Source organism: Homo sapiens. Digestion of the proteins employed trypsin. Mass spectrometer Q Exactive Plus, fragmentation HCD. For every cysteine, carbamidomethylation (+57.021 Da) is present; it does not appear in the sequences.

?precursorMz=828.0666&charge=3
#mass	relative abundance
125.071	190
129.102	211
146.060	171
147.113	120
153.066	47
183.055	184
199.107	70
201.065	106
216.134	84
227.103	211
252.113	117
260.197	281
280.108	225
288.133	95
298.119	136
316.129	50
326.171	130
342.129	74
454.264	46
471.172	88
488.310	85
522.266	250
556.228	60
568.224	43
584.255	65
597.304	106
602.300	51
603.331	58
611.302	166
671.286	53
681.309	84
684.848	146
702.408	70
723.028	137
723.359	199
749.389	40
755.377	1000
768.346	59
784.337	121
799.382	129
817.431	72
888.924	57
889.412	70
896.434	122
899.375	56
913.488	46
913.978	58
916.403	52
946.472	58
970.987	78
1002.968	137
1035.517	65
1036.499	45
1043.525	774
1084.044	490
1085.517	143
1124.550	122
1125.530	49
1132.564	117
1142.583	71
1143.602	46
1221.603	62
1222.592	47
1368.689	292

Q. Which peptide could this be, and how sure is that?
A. {"W[+31.9898]PPEDEISKPEVPEDVDLDLK": "fairly high"}

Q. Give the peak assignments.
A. 129.102 y(1)-H2O | 147.113 y(1) | 260.197 y(2) | 288.133 a(2) | 298.119 b(2)-H2O | 316.129 b(2) | 326.171 internal-PEV | 342.129 internal-PED | 454.264 internal-KPEV | 471.172 internal-PEDE | 488.310 y(4) | 522.266 y(9)++ | 556.228 internal-PEDVD | 568.224 internal-PPEDE | 584.255 internal-PEDEI | 603.331 y(5) | 671.286 internal-PEDEIS | 681.309 internal-PPEDEI | 684.848 y(12)++ | 702.408 y(6) | 723.028 y(19)+++ | 723.359 y(19)+++ iso1 | 755.377 y(20)+++ | 817.431 y(7) | 899.375 b(7) | 946.472 y(8) | 970.987 y(17)++ | 1035.517 y(18)++ | 1043.525 y(9) | 1084.044 y(19)++ | 1132.564 y(20)++ | 1142.583 y(10) | 1368.689 y(12)